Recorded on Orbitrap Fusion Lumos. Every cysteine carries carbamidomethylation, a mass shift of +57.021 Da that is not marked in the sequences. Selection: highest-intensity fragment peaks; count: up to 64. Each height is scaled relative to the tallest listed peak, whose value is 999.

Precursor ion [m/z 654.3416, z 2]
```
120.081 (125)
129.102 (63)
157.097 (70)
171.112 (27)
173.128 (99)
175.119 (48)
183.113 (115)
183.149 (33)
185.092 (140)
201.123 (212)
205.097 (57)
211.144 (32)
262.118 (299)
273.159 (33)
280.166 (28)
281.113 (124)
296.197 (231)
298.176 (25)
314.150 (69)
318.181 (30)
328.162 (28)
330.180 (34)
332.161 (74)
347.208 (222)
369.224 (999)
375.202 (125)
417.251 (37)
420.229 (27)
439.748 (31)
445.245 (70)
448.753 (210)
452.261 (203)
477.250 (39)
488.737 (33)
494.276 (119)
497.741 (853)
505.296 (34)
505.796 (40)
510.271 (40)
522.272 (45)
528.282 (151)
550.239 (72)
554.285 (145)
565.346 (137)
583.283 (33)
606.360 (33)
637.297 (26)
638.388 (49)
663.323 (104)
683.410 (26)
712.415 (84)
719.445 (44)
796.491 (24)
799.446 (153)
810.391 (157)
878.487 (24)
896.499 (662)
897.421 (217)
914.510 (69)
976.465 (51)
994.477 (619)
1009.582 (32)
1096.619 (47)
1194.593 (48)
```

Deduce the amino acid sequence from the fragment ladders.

At charge 2+, a precursor m/z of 654.3416 gives a neutral mass of 1306.669 Da.

The y-ion series, read from the C-terminus, with a start of 19.018 (water plus a proton):
y1 175.119: +156.101 = R
y3 369.224: +194.105 = tentatively P + P
y4 550.239: +181.015 = T(+79.97)
y5 663.323: +113.084 = L/I
y6 810.391: +147.068 = F
y7 897.421: +87.030 = S
y8 994.477: +97.056 = P
y10 1194.593: +200.116 = a gap (could be L/I + S, or T + V, in either order)
Taking the last y ion from MH+ leaves 113.08 = L/I

Reading, N- to C-terminus: L<200.116>PSFLT(ph)<194.105>R (unresolved stretches are given as masses). Leu and Ile weigh the same, so both are written L.

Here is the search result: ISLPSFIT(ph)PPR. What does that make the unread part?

- SL: calculated 200.116, observed 200.116
- PP: calculated 194.106, observed 194.105
Peptide mass: 1306.669 Da (calculated).

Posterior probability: 99%
Labelled peaks: 369.224 is y3, 497.741 is y8++, 896.499 is y8-H3PO4, 994.477 is y8, 296.197 is b3-H2O, 897.421 is y7, 201.123 is b2, 448.753 is y8-H3PO4++, 452.261 is y4-H3PO4, 810.391 is y6, 799.446 is y7-H3PO4, 554.285 is y9++, 185.092 is internal PS, 565.346 is y5-H3PO4, 120.081 is imm. F, 183.113 is b2-H2O, 663.323 is y5, 173.128 is a2, 712.415 is y6-H3PO4, 332.161 is y5++, 550.239 is y4, 445.245 is internal LPSF, 157.097 is internal PS-CO, 976.465 is y8-H2O, 1194.593 is y10, 175.119 is y1, 1096.619 is y10-H3PO4, 505.796 is y9-H3PO4++ 13C, 505.296 is y9-H3PO4++, 488.737 is y8-H2O++, 183.149 is internal LP-CO, 211.144 is internal LP, 1009.582 is y9-H3PO4, 280.166 is internal SLP-H2O, 298.176 is internal SLP